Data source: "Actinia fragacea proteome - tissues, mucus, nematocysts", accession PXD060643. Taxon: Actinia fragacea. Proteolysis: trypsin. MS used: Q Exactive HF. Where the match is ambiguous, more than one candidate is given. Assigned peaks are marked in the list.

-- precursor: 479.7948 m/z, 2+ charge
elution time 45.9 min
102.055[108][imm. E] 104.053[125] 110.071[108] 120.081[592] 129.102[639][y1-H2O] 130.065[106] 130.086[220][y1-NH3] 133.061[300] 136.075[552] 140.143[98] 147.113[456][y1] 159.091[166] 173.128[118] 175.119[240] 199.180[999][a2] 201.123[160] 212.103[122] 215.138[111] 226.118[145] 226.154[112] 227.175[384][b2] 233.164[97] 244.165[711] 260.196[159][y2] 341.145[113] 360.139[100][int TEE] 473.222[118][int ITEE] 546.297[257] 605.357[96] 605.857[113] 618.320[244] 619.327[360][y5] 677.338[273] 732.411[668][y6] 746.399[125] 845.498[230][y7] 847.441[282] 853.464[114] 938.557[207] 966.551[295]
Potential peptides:
1. ILITEELK - confident
Theoretical neutral mass: 957.5746 Da | Precursor mass error: +0.4 ppm | Bond coverage: 5 of 7 | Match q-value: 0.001 | Precursor neutral mass: 957.575 Da